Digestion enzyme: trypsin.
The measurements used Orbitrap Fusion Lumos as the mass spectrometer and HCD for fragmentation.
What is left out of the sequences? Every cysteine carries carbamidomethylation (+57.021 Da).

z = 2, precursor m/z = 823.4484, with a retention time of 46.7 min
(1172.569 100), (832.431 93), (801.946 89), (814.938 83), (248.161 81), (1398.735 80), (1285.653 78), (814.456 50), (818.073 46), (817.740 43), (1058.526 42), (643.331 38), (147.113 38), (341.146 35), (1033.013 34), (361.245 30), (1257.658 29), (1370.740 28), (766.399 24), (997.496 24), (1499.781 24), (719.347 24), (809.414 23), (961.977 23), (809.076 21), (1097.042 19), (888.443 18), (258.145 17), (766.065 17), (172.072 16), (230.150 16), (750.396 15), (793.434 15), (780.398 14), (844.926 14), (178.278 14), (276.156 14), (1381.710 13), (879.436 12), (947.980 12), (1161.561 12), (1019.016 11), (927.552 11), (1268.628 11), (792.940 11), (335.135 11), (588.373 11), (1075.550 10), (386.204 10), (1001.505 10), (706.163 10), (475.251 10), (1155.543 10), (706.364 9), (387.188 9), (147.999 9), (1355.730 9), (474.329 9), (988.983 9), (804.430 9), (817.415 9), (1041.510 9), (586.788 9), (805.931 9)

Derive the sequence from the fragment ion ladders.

The neutral mass is 1644.882 Da for the 2+ precursor at m/z 823.4484.

y ladder as read from the C-terminus, with water plus a proton (19.018) as the base:
y1 147.113: +128.095 = K
y2 248.161: +101.048 = T
y3 361.245: +113.084 = L/I
y4 474.329: +113.084 = L/I
y5 588.373: +114.044 = N
y 927.552: +339.179 = residues left unassigned
Remaining mass between the last y ion and MH+: 718.34 = residues left unassigned

Reading from the N-terminal end, the b series starts at a proton (1.007):
b 172.072: +171.065 = possibly G + N (order not shown)
b 335.135: +163.063 = Y
b 719.347: +384.212 = residues left unassigned
b 832.431: +113.084 = L/I
b 1058.526: +226.095 = possibly E + P (order not shown)
b 1172.569: +114.043 = N
b 1285.653: +113.084 = L/I
b 1398.735: +113.082 = L/I
b 1499.781: +101.046 = T
End of the b ladder to MH+ - H2O: 128.10 = K

Result: (171.065 Da)Y(384.212 Da)L(226.095 Da)NLLTK, incomplete where a mass is shown. L stands for leucine or isoleucine, which have the same mass.

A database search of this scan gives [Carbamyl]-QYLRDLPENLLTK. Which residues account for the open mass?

The gap of 171.065 is [Carbamyl]-Q, calculated 171.064.
The gap of 384.212 is LRD, calculated 384.212.
The gap of 226.095 is PE, calculated 226.095.
Calculated mass 1644.884 Da; observed 1644.882 Da.

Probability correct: 85%
Peak labels:
147.11: y1
172.07: b1
230.15: y2-H2O
248.16: y2
335.14: b2
341.15: internal PEN
361.25: y3
474.33: y4
586.79: b9++
588.37: y5
643.33: b10++
719.35: b5
750.40: b12++
804.43: a6
814.94: parent-NH3++
832.43: b6
927.55: y8
1041.51: b8-NH3
1058.53: b8
1155.54: b9-NH3
1172.57: b9
1257.66: a10
1268.63: b10-NH3
1285.65: b10
1370.74: a11
1381.71: b11-NH3
1398.74: b11
1499.78: b12